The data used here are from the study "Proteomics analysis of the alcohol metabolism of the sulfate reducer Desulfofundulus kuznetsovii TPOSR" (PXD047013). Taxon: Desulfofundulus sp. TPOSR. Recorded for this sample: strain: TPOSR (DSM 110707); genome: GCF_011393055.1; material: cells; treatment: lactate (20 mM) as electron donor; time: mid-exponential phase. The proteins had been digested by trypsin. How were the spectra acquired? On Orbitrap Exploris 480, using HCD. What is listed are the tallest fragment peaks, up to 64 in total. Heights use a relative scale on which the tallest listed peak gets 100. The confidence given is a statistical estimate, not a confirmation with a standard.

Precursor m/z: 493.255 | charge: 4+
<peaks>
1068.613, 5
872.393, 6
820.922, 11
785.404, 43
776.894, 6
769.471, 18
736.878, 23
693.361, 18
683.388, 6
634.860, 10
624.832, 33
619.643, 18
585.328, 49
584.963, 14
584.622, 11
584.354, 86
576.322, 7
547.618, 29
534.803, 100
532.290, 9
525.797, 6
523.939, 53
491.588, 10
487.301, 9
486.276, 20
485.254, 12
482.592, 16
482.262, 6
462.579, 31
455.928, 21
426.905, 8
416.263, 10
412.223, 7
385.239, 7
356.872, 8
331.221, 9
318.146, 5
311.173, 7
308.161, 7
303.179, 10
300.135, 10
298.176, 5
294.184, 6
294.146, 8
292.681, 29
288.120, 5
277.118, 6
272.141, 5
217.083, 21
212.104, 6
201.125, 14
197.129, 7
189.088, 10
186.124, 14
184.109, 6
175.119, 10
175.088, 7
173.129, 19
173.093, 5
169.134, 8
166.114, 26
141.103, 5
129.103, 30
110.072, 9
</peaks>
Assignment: LSEAPSHGQPIMIYDRR, secure
Formula: C85H136N26O26S
Theoretical neutral mass: 1968.9840 Da
Bond coverage: 10 of 16
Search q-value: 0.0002
Protein match: Sporulation initiation inhibitor protein Soj (SAMN02745219_00800, A0A1M6D308)
Location: 219-235
Measured neutral mass: 1968.991 Da
Order not fixed by the main ion series: G8-Q9, P10-D15
Peak identities: 110.072 Imm-H, 166.114 y2++, 173.129 a2+, 175.119 y1+, 201.125 b2+, 288.120 internal SEA, 331.221 y2+, 462.579 y11+++, 491.588 y12+++, 523.939 y13+++, 532.290 y8++, 547.618 y14+++, 619.643 y16+++, 624.832 y10++, 693.361 y11++, 736.878 y12++, 776.894 y13-NH3++, 785.404 y13++, 820.922 y14++